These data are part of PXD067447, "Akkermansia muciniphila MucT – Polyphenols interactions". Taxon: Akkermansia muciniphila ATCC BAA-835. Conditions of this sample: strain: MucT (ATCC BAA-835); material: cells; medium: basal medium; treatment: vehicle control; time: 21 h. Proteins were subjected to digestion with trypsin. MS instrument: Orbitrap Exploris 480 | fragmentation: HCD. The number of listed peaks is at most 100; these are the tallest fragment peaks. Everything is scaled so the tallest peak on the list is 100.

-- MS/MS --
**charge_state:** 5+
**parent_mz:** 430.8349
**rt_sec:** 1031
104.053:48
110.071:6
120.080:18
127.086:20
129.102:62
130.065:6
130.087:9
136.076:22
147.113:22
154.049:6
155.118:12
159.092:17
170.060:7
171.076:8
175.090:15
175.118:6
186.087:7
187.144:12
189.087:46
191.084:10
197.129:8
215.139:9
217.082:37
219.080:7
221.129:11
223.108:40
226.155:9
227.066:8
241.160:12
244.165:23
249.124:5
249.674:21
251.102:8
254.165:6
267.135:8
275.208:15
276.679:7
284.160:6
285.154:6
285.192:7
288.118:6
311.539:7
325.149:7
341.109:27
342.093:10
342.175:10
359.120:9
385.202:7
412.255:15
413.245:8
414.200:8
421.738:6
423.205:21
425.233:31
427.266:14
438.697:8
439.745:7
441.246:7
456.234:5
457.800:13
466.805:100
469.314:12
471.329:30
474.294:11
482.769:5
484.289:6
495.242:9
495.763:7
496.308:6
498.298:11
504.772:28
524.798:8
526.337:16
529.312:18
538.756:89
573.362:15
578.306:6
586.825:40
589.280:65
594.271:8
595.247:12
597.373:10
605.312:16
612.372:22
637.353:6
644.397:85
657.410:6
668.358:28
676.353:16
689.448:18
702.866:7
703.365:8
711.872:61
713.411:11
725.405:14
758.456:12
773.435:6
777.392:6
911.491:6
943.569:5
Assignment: IKGQVAMSYDNGKTWPVKK
How sure: 99%
Not ruled out: none found
Chemical formula: C97H156N26O27S | Theoretical neutral mass: 2149.1354 Da | Precursor mass error: +1.3 ppm | Intensity explained: 33% | Bonds covered: 13 of 18 | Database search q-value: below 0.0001 | Measured neutral mass: 2149.138 Da | Residues whose order the peaks leave open: I1-Q4, G12-K13, P16-V17
Identified fragments: Imm-M = 104.053; y1-H2O = 129.102; y1-NH3 = 130.087; Imm-Y = 136.076; y1 = 147.113; Imm-W = 159.092; y2 = 275.208; GQV internal = 285.154; b4 = 427.266; y4 = 471.329; b5 = 526.337; y9^2 = 529.312; b10-NH3^2 = 538.756; y10-NH3^2 = 578.306; y10^2 = 586.825; b6 = 597.373; y5 = 657.410; y11^2 = 668.358; y12-H2O^2 = 702.866; y12-NH3^2 = 703.365; y12^2 = 711.872; y6 = 758.456; y13^2 = 777.392; y8 = 943.569
Probable co-eluting peptide: SEAVDVLK, 2+, precursor 430.74. Ions: b2 = 217.082; b3 = 288.118; y4 = 474.294; y5 = 573.362; y6 = 644.397